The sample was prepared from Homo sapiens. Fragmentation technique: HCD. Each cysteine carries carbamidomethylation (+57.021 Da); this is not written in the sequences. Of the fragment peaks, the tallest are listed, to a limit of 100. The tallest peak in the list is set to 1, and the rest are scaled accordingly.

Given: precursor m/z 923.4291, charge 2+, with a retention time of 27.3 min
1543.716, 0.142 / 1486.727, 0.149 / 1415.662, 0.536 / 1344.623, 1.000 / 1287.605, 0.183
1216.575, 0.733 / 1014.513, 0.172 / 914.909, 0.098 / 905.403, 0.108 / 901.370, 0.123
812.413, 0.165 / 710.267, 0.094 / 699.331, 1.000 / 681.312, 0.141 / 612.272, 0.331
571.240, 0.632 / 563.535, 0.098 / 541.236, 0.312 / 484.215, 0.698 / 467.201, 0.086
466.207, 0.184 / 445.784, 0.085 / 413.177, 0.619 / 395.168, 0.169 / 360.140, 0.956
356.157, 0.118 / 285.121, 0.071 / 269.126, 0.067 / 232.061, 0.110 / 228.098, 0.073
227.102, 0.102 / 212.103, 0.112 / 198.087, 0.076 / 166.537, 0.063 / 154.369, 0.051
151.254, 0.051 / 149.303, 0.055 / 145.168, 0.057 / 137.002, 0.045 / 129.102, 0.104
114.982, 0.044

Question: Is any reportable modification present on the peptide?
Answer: Yes, modified as follows: deamidation on N20.

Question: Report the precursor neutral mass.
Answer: Using (m/z − 1.00728) × 2, the mass is 1844.844 Da.

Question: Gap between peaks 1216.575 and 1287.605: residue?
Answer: Gap 71.030: alanine (A), residue mass 71.037.

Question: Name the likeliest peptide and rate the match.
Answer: GSGTGAAGASDTTIKPNPEN(deam) (near certain)

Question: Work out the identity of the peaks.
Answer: 212.10 -> int PN, 227.10 -> int PE, 285.12 -> b4-H2O, 360.14 -> y3, 413.18 -> b6-H2O, 484.22 -> b7-H2O, 541.24 -> b8-H2O, 571.24 -> y5, 612.27 -> b9-H2O, 681.31 -> y6-H2O, 699.33 -> y6, 812.41 -> y7, 914.91 -> precursor-NH3^2, 1014.51 -> y9, 1216.58 -> y11, 1287.61 -> y12, 1344.62 -> y13, 1415.66 -> y14, 1486.73 -> b17, 1543.72 -> y16

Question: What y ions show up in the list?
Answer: y3, y5, y6, y7, y9, y11, y12, y13, y14 and y16.

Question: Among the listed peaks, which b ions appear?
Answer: b17.